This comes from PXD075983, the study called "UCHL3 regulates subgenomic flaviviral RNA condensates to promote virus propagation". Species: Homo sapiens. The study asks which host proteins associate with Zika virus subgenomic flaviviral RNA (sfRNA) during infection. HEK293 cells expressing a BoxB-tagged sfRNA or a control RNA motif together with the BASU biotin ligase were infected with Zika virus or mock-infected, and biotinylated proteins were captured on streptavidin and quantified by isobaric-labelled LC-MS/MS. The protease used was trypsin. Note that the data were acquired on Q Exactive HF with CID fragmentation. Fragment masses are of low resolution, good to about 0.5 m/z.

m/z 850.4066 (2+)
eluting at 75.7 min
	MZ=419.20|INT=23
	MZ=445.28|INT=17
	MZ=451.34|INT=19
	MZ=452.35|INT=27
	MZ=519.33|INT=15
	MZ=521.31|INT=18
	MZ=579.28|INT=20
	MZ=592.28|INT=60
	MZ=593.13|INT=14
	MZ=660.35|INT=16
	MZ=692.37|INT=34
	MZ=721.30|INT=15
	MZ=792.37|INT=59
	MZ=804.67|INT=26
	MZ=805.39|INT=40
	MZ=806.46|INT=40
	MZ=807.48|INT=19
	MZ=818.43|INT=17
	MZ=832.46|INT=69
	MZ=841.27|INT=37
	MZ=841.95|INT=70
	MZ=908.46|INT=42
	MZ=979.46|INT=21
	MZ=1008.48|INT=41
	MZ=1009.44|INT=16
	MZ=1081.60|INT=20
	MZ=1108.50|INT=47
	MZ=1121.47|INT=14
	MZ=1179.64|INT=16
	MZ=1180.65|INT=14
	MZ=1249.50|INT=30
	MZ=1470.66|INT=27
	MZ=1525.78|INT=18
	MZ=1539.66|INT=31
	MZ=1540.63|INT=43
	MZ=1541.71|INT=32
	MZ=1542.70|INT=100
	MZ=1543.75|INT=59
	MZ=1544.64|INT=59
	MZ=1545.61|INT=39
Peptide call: [TMTpro]-NC[Carbamidomethyl]LSEAEAC[Carbamidomethyl]VSR, near certain
Mods: a TMTpro tag on the N-terminus, carbamidomethylation on C2 and carbamidomethylation on C9; Molecular formula: C61[13C]7H115N19[15N]2O25S2; Share of listed intensity explained: 40%; Cleavages seen: 8 of 11; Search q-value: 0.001; Species: Homo sapiens; Precursor neutral mass: 1698.799 Da; Residues whose order the peaks leave open: S4-E5, C9-S11
Matched peaks:
y4	521.31
y5	592.28
y6	721.30
y7	792.37
y9	1008.48
y10	1121.47
b1	419.20
b2	579.28
b3	692.37
b5	908.46
b6	979.46
b7	1108.50
b8	1179.64
b11	1525.78
y8-H2O^2	452.35
prec-H2O^2	841.27
y5 iso1	593.13
y9 iso1	1009.44
b8 iso1	1180.65